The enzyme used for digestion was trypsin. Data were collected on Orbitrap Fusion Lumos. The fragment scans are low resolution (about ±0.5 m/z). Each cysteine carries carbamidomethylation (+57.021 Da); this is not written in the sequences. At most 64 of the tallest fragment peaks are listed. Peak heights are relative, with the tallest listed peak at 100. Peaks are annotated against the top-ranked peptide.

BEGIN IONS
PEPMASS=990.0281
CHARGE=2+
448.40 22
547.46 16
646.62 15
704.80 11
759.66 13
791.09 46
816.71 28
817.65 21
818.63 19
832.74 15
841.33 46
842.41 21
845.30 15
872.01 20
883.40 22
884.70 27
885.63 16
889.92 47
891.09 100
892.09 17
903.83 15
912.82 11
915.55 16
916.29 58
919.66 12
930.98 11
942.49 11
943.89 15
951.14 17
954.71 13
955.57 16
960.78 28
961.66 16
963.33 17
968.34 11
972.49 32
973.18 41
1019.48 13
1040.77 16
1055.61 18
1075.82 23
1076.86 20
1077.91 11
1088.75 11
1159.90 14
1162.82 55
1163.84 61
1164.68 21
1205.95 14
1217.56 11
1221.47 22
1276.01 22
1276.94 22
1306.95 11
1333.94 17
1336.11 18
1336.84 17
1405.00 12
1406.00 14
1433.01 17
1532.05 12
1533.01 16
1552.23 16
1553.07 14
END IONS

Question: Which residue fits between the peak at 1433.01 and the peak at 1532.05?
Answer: The gap comes to 99.04. The residue that fits is valine (V), residue mass 99.07.

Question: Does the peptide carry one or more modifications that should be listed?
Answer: No modification to report.

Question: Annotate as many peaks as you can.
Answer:
  448.40 y4
  547.46 y5
  646.62 y6
  759.66 y7
  816.71 y8
  903.83 y9
  960.78 y10
  1075.82 y11
  1162.82 y12
  1276.01 y13
  1405.00 y14
  817.65 b7
  1163.84 b11
  1333.94 b13
  1433.01 b14
  1532.05 b15
  961.66 y10 M+1
  1076.86 y11 M+1
  1164.68 b11 M+1
  1276.94 y13 M+1

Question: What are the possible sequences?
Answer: {"IQSVFELSDGSGLVVTTAR": "high"}

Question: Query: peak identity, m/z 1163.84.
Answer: The annotation at m/z 1163.84 is b11, which stands for the first 11 residues (IQSVFELSDGS), charge 1+.

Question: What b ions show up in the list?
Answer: b7, b11, b13, b14 and b15.

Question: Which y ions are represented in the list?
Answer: y4, y5, y6, y7, y8, y9, y10, y11, y12, y13 and y14.

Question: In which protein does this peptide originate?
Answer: C-terminal processing peptidase (SELMODRAFT_111680, D8S8M7), residues 318 to 336 (shared; other genes: 1).